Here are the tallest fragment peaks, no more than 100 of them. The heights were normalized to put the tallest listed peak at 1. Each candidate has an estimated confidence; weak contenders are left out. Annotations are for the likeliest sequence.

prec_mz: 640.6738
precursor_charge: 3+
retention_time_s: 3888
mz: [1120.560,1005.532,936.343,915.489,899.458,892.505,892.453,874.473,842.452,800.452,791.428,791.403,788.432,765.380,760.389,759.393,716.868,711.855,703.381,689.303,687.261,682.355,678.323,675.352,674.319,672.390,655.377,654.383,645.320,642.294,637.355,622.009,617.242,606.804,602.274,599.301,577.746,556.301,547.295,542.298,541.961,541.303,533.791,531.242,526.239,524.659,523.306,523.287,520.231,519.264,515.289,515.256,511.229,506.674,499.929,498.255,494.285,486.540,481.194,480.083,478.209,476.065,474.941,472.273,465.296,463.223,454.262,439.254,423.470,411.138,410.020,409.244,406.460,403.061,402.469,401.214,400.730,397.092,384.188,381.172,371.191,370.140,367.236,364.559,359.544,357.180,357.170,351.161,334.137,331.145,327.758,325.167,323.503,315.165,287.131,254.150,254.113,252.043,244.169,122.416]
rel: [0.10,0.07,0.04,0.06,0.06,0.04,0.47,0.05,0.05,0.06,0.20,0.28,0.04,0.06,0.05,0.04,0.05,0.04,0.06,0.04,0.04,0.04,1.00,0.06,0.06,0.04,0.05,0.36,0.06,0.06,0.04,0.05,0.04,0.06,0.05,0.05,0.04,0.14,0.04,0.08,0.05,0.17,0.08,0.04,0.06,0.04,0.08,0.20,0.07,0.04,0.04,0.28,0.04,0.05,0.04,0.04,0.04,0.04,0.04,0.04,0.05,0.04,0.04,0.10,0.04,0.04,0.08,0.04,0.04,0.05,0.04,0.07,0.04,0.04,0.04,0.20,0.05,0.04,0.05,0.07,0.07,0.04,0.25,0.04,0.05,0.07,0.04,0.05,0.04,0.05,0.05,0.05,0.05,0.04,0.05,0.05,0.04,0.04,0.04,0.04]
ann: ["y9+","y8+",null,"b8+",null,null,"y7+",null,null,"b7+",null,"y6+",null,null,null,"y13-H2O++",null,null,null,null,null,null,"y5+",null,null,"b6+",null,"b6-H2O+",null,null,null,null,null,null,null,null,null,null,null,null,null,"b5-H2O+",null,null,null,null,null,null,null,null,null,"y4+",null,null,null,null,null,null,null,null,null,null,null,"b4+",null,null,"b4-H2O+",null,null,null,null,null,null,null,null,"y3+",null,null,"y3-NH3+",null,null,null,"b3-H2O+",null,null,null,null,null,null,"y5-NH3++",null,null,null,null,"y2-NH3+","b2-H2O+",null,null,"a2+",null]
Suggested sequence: [Carbamidomethyl]-ITISSLQDLTLYNPER - 70% or other - 30%
Measured neutral mass: 1919.000 Da

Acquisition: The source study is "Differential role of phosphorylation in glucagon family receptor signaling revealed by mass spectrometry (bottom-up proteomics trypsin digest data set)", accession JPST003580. Sample organism: Homo sapiens. Experimental condition: strain: FreeStyle 293-F; material: cells; treatment: biotinylated GCGR antagonist; dose: 1 µM; time: 10 min. Protein digestion was performed with trypsin.